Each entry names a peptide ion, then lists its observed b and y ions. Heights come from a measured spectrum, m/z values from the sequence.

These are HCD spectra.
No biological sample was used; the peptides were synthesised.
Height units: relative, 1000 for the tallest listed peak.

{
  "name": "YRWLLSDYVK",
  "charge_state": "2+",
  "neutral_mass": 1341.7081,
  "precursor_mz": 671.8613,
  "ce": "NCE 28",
  "ions": [[934.478, 1000, "b7"], [1097.542, 730, "b8"], [1196.610, 653, "b9"], [147.113, 544, "y1"], [409.245, 341, "y3"], [246.181, 222, "y2"], [1023.551, 133, "y8"], [732.419, 124, "b5"], [467.743, 116, "b7^2+"], [611.304, 100, "y5"], [619.335, 89, "b4"], [549.274, 78, "b8^2+"], [320.172, 73, "b2"], [724.388, 69, "y6"], [819.451, 57, "b6"], [524.271, 40, "y4"], [837.472, 37, "y7"], [598.809, 25, "b9^2+"], [506.251, 24, "b3"], [590.330, 15, "y9^2+"], [366.713, 14, "b5^2+"]]
}

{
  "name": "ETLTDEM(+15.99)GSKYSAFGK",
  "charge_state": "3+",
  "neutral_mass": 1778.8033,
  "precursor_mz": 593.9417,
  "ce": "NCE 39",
  "ions": [[204.134, 1000, "y2"], [147.113, 530, "y1"], [351.203, 471, "y3"], [944.484, 405, "y9"], [672.335, 373, "y6"], [509.272, 329, "y5"], [422.240, 188, "y4"], [231.098, 156, "b2"], [546.263, 153, "y10^2+"], [718.822, 153, "y13^2+"], [800.430, 149, "y7"], [668.298, 140, "y12^2+"], [610.784, 106, "y11^2+"], [887.462, 102, "y8"], [472.745, 63, "y9^2+"], [1091.519, 55, "y10"], [400.719, 24, "y7^2+"]]
}

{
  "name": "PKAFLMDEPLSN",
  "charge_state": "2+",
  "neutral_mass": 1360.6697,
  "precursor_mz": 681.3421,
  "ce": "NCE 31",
  "ions": [[220.093, 1000, "y2"], [932.455, 669, "b8"], [430.230, 557, "y4"], [133.061, 550, "y1"], [1142.591, 523, "b10"], [515.257, 414, "b9^2+"], [803.412, 243, "b7"], [688.385, 241, "b6"], [557.345, 216, "b5"], [226.155, 201, "b2"], [1229.623, 184, "b11"], [444.261, 94, "b4"], [1029.507, 85, "b9"], [297.192, 85, "b3"], [466.731, 80, "b8^2+"], [402.210, 79, "b7^2+"], [615.315, 60, "b11^2+"], [333.177, 58, "y3"], [559.272, 55, "y5"], [805.340, 36, "y7"], [918.424, 33, "y8"], [571.799, 31, "b10^2+"], [674.299, 25, "y6"]]
}

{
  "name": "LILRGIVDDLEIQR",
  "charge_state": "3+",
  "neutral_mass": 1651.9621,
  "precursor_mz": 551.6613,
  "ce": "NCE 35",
  "ions": [[545.304, 1000, "y4"], [713.904, 614, "y12^2+"], [416.262, 599, "y3"], [995.588, 462, "b9"], [227.175, 397, "b2"], [175.119, 315, "y1"], [666.466, 312, "b6"], [658.388, 308, "y5"], [773.415, 275, "y6"], [888.442, 268, "y7"], [770.446, 256, "y13^2+"], [303.178, 253, "y2"], [765.535, 113, "b7"], [880.561, 87, "b8"], [498.298, 70, "b9^2+"], [553.382, 70, "b5"], [657.362, 57, "y11^2+"], [1237.715, 53, "b11"]]
}

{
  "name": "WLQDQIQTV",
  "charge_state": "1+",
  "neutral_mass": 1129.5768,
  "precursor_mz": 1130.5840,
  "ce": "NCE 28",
  "ions": [[784.399, 1000, "b6"], [671.315, 871, "b5"], [543.256, 559, "b4"], [428.229, 451, "b3"], [300.171, 340, "b2"], [912.457, 331, "b7"], [1013.505, 167, "b8"]]
}

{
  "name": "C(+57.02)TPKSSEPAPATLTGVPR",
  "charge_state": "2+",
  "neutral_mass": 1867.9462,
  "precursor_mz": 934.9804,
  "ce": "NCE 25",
  "ions": [[804.441, 1000, "y16^2+"], [1079.621, 446, "y11"], [790.340, 228, "b7"], [1382.727, 158, "y14"], [1295.695, 100, "y13"], [911.531, 96, "y9"], [1208.663, 75, "y12"], [272.172, 58, "y2"], [648.351, 57, "y13^2+"], [574.265, 50, "b5"], [958.430, 43, "b9"], [1607.875, 39, "y16"], [487.233, 23, "b4"], [1597.789, 22, "b16"], [262.086, 19, "b2"], [428.262, 17, "y4"], [982.568, 14, "y10"]]
}

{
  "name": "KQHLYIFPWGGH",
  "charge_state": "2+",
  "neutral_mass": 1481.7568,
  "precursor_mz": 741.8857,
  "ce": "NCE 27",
  "ions": [[156.077, 1000, "y1"], [553.252, 611, "y5"], [976.468, 332, "y8"], [700.320, 323, "y6"], [613.809, 303, "y10^2+"], [930.520, 283, "b7"], [270.120, 246, "y3"], [783.451, 201, "b6"], [213.098, 166, "y2"], [507.304, 158, "b4"], [1226.611, 156, "y10"], [1089.552, 145, "y9"], [394.220, 135, "b3"], [670.367, 113, "b5"], [1327.695, 106, "b11"], [813.404, 97, "y7"], [257.161, 83, "b2"], [1213.652, 82, "b9"], [456.199, 59, "y4"]]
}

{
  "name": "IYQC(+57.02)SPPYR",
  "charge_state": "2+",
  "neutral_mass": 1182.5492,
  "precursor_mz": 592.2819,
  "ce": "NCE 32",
  "ions": [[779.350, 1000, "y6"], [907.409, 815, "y7"], [532.288, 782, "y4"], [619.320, 616, "y5"], [277.155, 219, "b2"], [435.235, 189, "y3"], [1070.472, 183, "y8"], [266.648, 152, "y4^2+"], [405.213, 110, "b3"], [175.119, 107, "y1"], [454.208, 63, "y7^2+"], [535.740, 39, "y8^2+"], [310.164, 33, "y5^2+"], [338.182, 32, "y2"], [390.179, 17, "y6^2+"], [565.244, 17, "b4"], [749.329, 10, "b6"], [652.276, 4, "b5"], [846.381, 2, "b7"]]
}

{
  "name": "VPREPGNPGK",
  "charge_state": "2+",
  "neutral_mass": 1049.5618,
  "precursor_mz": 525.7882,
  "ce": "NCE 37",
  "ions": [[750.389, 1000, "b7"], [301.187, 560, "y3"], [147.113, 230, "y1"], [204.134, 188, "y2"], [904.464, 167, "b9"], [476.254, 139, "y9^2+"], [636.346, 114, "b6"], [482.272, 100, "b4"], [951.501, 82, "y9"], [375.698, 81, "b7^2+"], [569.304, 70, "y6"], [353.230, 47, "b3"]]
}